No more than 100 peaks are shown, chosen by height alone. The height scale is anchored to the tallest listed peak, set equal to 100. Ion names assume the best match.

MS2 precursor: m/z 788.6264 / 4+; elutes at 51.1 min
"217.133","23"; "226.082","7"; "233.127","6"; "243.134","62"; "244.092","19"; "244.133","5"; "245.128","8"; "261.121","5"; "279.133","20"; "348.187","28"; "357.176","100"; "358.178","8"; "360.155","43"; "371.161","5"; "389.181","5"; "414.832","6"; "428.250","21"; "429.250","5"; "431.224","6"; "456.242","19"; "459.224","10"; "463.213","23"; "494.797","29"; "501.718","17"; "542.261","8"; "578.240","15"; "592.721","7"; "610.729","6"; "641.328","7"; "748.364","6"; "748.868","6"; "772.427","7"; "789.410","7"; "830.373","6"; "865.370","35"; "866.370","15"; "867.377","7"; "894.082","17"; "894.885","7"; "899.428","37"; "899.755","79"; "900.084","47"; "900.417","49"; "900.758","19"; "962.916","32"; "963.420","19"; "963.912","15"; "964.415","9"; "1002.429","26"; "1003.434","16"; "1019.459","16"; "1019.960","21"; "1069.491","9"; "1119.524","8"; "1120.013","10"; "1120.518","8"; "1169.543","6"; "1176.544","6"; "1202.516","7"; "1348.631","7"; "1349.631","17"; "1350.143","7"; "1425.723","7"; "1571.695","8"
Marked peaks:
348.187  y4
463.213  y5 +D
578.240  y6 +D
865.370  y9 +GMV
1002.429  y10 +H
501.718  y10++
1571.695  y16
962.916  y19++ +HES
1019.459  y20++ +L
1119.524  y22++ +TV
1348.631  y26++
243.134  b2 +IE
357.176  b3 +N
456.242  b4 +V
428.250  a4
217.133  int(PF-CO)
226.082  int(EN-H2O)
244.092  int(EN)
245.128  int(PF)
360.155  int(PFD)
459.224  int(VPFD)
358.178  b3 13C
429.250  a4 13C
866.370  y9 13C
867.377  y9 13C2
963.420  y19++ 13C
1003.434  y10 13C
1019.960  y20++ 13C
Interpretation: IENVPFDVTVLHESPAMAAQHGMVDDGSGK, probability 0.90
Modifications: none
Elemental formula: C135H211N37O46S2
Bonds covered: 12 of 29
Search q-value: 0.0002
Residues the ladder does not order: I1-E2, P5-V8, T9-V10, H12-S14, P15-Q20, G22-V24, G27-K30

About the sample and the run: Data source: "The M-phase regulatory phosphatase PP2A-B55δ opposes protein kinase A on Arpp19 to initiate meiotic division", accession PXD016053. The sample originates from Xenopus laevis. Proteins were cut into peptides with trypsin. Acquisition was done on Q Exactive Plus.